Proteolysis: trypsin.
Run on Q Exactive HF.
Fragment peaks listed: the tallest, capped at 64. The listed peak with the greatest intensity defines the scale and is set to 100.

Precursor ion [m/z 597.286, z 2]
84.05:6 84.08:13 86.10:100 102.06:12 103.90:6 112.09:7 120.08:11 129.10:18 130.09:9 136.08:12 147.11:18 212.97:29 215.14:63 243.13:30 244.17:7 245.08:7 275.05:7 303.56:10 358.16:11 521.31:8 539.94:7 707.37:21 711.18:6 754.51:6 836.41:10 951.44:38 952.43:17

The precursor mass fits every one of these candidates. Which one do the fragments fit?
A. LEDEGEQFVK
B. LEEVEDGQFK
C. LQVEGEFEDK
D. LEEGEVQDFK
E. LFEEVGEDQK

Answer: A
Match counts for b and y ions: 7 for A, 3 for B, 2 for C, 3 for D and 1 for E.

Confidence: 99%
Marked peaks: {"E-H2O immonium": 84.05, "K-NH3 immonium": 84.08, "L/I immonium": 86.10, "E immonium": 102.06, "F immonium": 120.08, "y1-H2O": 129.10, "y1-NH3": 130.09, "y1": 147.11, "a2": 215.14, "b2": 243.13, "internal ED": 245.08, "b3": 358.16, "y4": 521.31, "y6": 707.37, "y7": 836.41, "y8": 951.44}